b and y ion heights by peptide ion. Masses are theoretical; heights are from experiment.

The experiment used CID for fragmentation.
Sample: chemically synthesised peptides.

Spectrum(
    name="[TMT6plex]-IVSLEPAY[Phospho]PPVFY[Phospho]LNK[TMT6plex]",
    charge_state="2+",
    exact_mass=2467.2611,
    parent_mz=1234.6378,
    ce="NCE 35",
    mz_array=[376.276, 442.323, 490.319, 529.355, 603.403, 642.439, 643.841, 771.481, 846.432, 868.534, 913.922, 939.571, 970.464, 993.501, 1013.980, 1063.514, 1092.569, 1182.601, 1189.622, 1286.675, 1376.706, 1475.775, 1529.704, 1600.741, 1622.843, 1697.794, 1939.921],
    intensity_array=[400, 800, 300, 800, 200, 900, 200, 6802, 400, 300, 200, 800, 200, 700, 400, 500, 400, 3401, 10000, 4399, 300, 300, 500, 900, 300, 3701, 100],
    label=["y1", "b2", "y2", "b3", "y3", "b4", "y8^2", "b5", "y4", "b6", "y12^2", "b7", "y13^2", "y5", "y14^2", "y15^2", "y6", "b8", "y7", "y8", "b10", "b11", "y9", "y10", "b12", "y11", "y13"]
)

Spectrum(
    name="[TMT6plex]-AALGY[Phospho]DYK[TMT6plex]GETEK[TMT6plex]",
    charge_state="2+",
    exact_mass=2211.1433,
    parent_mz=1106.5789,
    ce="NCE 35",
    mz_array=[372.244, 376.276, 485.328, 505.318, 542.350, 606.366, 656.879, 714.393, 735.409, 739.378, 785.380, 792.430, 803.900, 835.908, 854.423, 864.418, 900.407, 918.945, 920.960, 956.479, 1063.470, 1149.688, 1312.751, 1420.728, 1427.778, 1477.749, 1606.792, 1670.808, 1707.839, 1727.829, 1836.882, 1911.951],
    intensity_array=[900, 2600, 1200, 900, 500, 2100, 700, 100, 500, 100, 700, 2900, 400, 700, 500, 400, 7202, 1300, 1400, 2700, 2900, 700, 10000, 1899, 600, 600, 1100, 100, 100, 500, 1100, 300],
    label=["b2", "y1", "b3", "y2", "b4", "y3", "y7^2", "y8^2", "y4", "b9^2", "b5", "y5", "b10^2", "y9^2", "b11^2", "y10^2", "b6", "b12^2", "y11^2", "y12^2", "b7", "y6", "y7", "b8", "y8", "b9", "b10", "y9", "b11", "y10", "b12", "y12"]
)

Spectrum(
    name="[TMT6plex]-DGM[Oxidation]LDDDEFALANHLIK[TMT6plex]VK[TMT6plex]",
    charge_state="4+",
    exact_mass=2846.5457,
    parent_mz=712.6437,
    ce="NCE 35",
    mz_array=[376.276, 399.281, 416.805, 437.296, 460.975, 473.347, 475.344, 498.669, 522.348, 529.889, 549.254, 571.371, 598.418, 614.385, 652.728, 655.440, 662.338, 690.958, 747.500, 777.365, 783.019, 791.744, 824.766, 832.602, 835.126, 856.553, 892.392, 895.399, 921.074, 951.941, 1007.419, 1008.483, 1136.462, 1283.530, 1354.567],
    intensity_array=[1904, 952, 2856, 952, 952, 5713, 1428, 2856, 1904, 7144, 1428, 3333, 4761, 2380, 952, 9521, 1904, 10000, 8096, 1428, 4761, 2380, 1428, 476, 952, 2380, 1904, 1904, 476, 1904, 1428, 1904, 5239, 476, 1428],
    label=["y1", "y6^3", "y3^2", "y7^3", "y8^3", "y4^2", "y2", "y9^3", "y10^3", "y5^2", "b3", "y11^3", "y6^2", "y12^3", "y13^3", "y7^2", "b4", "y8^2", "y9^2", "b5", "y10^2", "b17^3", "b18^3", "y3", "y18^3", "y11^2", "b6", "b14^2", "y12^2", "b15^2", "b7", "b16^2", "b8", "b9", "b10"]
)

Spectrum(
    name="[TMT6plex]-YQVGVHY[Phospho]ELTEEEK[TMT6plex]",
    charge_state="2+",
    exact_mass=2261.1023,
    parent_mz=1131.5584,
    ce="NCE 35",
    mz_array=[376.276, 393.234, 505.318, 521.292, 553.793, 578.773, 620.361, 634.361, 643.294, 675.307, 677.382, 699.836, 743.837, 763.404, 776.450, 793.371, 814.882, 821.882, 864.451, 871.416, 879.403, 913.509, 935.445, 943.924, 977.535, 1106.578, 1156.539, 1285.582, 1349.608, 1398.666, 1486.666, 1499.713, 1585.735, 1628.756, 1642.756, 1741.825, 1757.798, 1869.883, 1886.841],
    intensity_array=[7100, 3401, 4399, 7798, 300, 900, 10000, 6699, 1700, 1300, 7402, 700, 1100, 5298, 9902, 1400, 2300, 2600, 5000, 1500, 1300, 6499, 1200, 2200, 8701, 5000, 1600, 2300, 4900, 3799, 6602, 900, 1500, 2100, 8398, 3201, 3201, 900, 3701],
    label=["y1", "b1", "y2", "b2", "y7^2", "b7^2", "b3", "y3", "b8^2", "y8^2", "b4", "b9^2", "y9^2", "y4", "b5", "y10^2", "b11^2", "y11^2", "y5", "y12^2", "b12^2", "b6", "y13^2", "b13^2", "y6", "y7", "b7", "b8", "y8", "b9", "y9", "b10", "y10", "b11", "y11", "y12", "b12", "y13", "b13"]
)

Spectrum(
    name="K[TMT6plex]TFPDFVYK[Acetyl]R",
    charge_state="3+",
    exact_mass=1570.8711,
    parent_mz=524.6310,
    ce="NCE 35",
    mz_array=[175.119, 230.160, 304.182, 345.224, 352.221, 377.716, 409.734, 435.229, 459.313, 483.756, 508.288, 532.803, 557.290, 606.381, 607.356, 614.334, 699.387, 754.425, 818.461, 869.452, 966.504],
    intensity_array=[300, 600, 200, 400, 200, 800, 600, 100, 1100, 10000, 2900, 1400, 1400, 5498, 3000, 700, 1400, 500, 400, 300, 500],
    label=["y1", "b2^2", "y4^2", "y2", "b4^2", "y5^2", "b5^2", "y6^2", "b2", "y7^2", "y3", "b7^2", "y8^2", "b3", "y4", "b8^2", "b9^2", "y5", "b5", "y6", "y7"]
)

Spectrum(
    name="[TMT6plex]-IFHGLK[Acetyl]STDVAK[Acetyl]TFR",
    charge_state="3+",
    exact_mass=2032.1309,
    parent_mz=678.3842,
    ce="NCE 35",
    mz_array=[314.194, 322.187, 343.254, 399.247, 423.235, 484.300, 490.323, 527.816, 578.340, 593.341, 618.833, 627.382, 635.853, 664.378, 684.403, 685.388, 703.886, 720.906, 763.446, 772.415, 797.487, 805.959, 845.949, 856.483, 878.473, 930.017, 967.593, 979.521, 1066.553, 1236.658],
    intensity_array=[1300, 400, 4299, 1200, 1700, 8501, 2100, 2300, 400, 1899, 1300, 4500, 10000, 4700, 700, 1300, 300, 1899, 3101, 300, 2600, 1500, 100, 400, 3101, 400, 700, 3000, 6001, 1200],
    label=["b3^2", "y2", "b1", "b5^2", "y3", "b6^2", "b2", "b7^2", "b8^2", "y4", "y10^2", "b3", "b9^2", "y5", "b4", "b10^2", "y12^2", "b11^2", "y6", "y13^2", "b5", "b12^2", "y14^2", "b13^2", "y7", "b14^2", "b6", "y8", "y9", "y10"]
)

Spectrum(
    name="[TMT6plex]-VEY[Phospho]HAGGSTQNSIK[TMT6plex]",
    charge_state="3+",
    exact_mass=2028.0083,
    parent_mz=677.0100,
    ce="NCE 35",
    mz_array=[329.239, 345.721, 376.276, 409.750, 419.689, 455.207, 458.281, 460.274, 483.718, 489.360, 512.229, 532.301, 555.745, 560.812, 576.392, 596.330, 606.268, 664.860, 670.298, 690.435, 701.311, 727.319, 770.835, 786.374, 818.493, 827.377, 838.370, 850.896, 909.407, 919.541, 966.428, 1006.573, 1023.450, 1063.594, 1120.616, 1191.653],
    intensity_array=[200, 400, 3501, 100, 2400, 1600, 600, 200, 1100, 1801, 2400, 200, 600, 500, 2400, 800, 1100, 10000, 500, 2600, 500, 2800, 500, 400, 3000, 400, 1400, 200, 900, 900, 200, 400, 300, 300, 600, 100],
    label=["b1", "y4^2", "y1", "y5^2", "b4^2", "b5^2", "b2", "y6^2", "b6^2", "y2", "b7^2", "y8^2", "b8^2", "y9^2", "y3", "y10^2", "b9^2", "y11^2", "b10^2", "y4", "b3", "b11^2", "b12^2", "y12^2", "y5", "b13^2", "b4", "y13^2", "b5", "y6", "b6", "y7", "b7", "y8", "y9", "y10"]
)

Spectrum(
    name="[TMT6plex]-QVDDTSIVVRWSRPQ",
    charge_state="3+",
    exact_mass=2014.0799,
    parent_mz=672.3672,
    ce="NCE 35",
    mz_array=[244.129, 358.229, 400.230, 415.225, 457.297, 464.759, 487.262, 514.293, 570.835, 572.324, 614.352, 664.875, 687.351, 722.389, 764.920, 779.902, 788.399, 808.436, 829.443, 875.431, 886.486, 988.515, 1087.583, 1186.652],
    intensity_array=[1300, 1600, 500, 200, 1000, 300, 1100, 500, 500, 5498, 1300, 10000, 8701, 6899, 800, 1600, 600, 1100, 3601, 2100, 1600, 1600, 900, 400],
    label=["y2", "b1", "y3", "y6^2", "b2", "y7^2", "y4", "y8^2", "y9^2", "b3", "y10^2", "y11^2", "b4", "y12^2", "b11^2", "y13^2", "b5", "b12^2", "y6", "b6", "b13^2", "b7", "b8", "b9"]
)

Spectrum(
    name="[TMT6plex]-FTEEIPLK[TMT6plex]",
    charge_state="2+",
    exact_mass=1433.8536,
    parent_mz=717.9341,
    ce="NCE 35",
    mz_array=[376.276, 377.239, 478.286, 479.295, 489.360, 586.413, 607.329, 699.497, 736.371, 828.539, 849.456, 946.508, 957.582, 1058.630, 1059.592],
    intensity_array=[2400, 1801, 700, 200, 400, 10000, 2000, 2200, 4700, 1400, 5801, 300, 700, 1700, 1801],
    label=["y1", "b1", "b2", "y6^2", "y2", "y3", "b3", "y4", "b4", "y5", "b5", "b6", "y6", "y7", "b7"]
)

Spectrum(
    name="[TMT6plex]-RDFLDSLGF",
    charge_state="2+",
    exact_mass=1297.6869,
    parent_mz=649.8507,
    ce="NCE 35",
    mz_array=[223.108, 381.229, 386.271, 438.742, 482.258, 501.298, 538.801, 567.311, 761.451, 798.403, 876.478, 963.510, 1076.594, 1133.615],
    intensity_array=[200, 500, 200, 10000, 1600, 900, 700, 1200, 200, 200, 500, 200, 200, 200],
    label=["y2", "b4^2", "b1", "b5^2", "b6^2", "b2", "b7^2", "b8^2", "b4", "y7", "b5", "b6", "b7", "b8"]
)

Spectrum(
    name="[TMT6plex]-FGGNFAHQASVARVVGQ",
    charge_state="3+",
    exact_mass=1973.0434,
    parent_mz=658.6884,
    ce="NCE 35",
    mz_array=[204.098, 377.239, 402.235, 480.748, 491.282, 507.788, 544.777, 558.336, 576.318, 580.296, 605.324, 611.836, 623.812, 629.373, 673.346, 685.370, 708.865, 728.441, 742.392, 752.393, 770.903, 786.915, 799.413, 815.473, 823.430, 836.449, 885.984, 886.510, 914.494, 960.489, 1014.569, 1151.628],
    intensity_array=[200, 500, 100, 3000, 100, 100, 6499, 3701, 1899, 6099, 1600, 400, 1500, 2300, 300, 100, 800, 1300, 200, 1700, 300, 1200, 400, 5098, 7998, 1899, 1700, 10000, 3301, 1200, 3401, 400],
    label=["y2", "b1", "y4", "b7^2", "b3", "y10^2", "b8^2", "y5", "y11^2", "b9^2", "b4", "y12^2", "b10^2", "y6", "b11^2", "y13^2", "b12^2", "y7", "y14^2", "b5", "y15^2", "b13^2", "y16^2", "y8", "b6", "b14^2", "b15^2", "y9", "b16^2", "b7", "y10", "y11"]
)

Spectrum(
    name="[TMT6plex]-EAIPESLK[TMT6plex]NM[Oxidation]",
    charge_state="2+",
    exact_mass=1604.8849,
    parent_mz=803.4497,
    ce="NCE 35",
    mz_array=[359.213, 430.250, 532.286, 543.334, 588.828, 624.347, 637.354, 640.387, 663.905, 720.927, 750.438, 769.429, 837.470, 856.461, 966.513, 969.545, 1063.566, 1176.650, 1247.687, 1326.803],
    intensity_array=[1700, 5098, 300, 10000, 300, 300, 700, 200, 2100, 3401, 600, 1500, 900, 300, 200, 300, 8398, 500, 700, 100],
    label=["b1", "b2", "y7^2", "b3", "y8^2", "y9^2", "y3", "b4", "b8^2", "b9^2", "y4", "b5", "y5", "b6", "y6", "b7", "y7", "y8", "y9", "b8"]
)

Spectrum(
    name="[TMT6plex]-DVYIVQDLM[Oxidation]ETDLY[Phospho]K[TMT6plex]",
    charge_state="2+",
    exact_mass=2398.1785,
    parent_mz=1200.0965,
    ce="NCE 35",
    mz_array=[345.197, 376.276, 444.266, 607.329, 612.775, 619.305, 669.317, 720.413, 726.830, 732.389, 790.859, 819.481, 847.416, 896.936, 947.540, 948.464, 978.467, 1028.002, 1062.567, 1077.507, 1175.651, 1224.542, 1322.686, 1337.626, 1451.729, 1452.653, 1552.777, 1580.712, 1667.804, 1679.780, 1780.888, 1792.864, 1955.927],
    intensity_array=[1300, 6001, 2800, 6099, 300, 2200, 700, 8301, 500, 6401, 400, 7598, 2300, 900, 3899, 6099, 600, 2000, 10000, 2200, 5498, 1500, 1100, 3899, 1899, 3501, 500, 200, 2800, 2900, 1000, 900, 500],
    label=["b1", "y1", "b2", "b3", "y7^2", "y2", "y8^2", "b4", "y9^2", "y3", "y10^2", "b5", "y4", "y12^2", "b6", "y5", "y13^2", "y14^2", "b7", "y6", "b8", "y7", "b9", "y8", "b10", "y9", "b11", "y10", "b12", "y11", "b13", "y12", "y13"]
)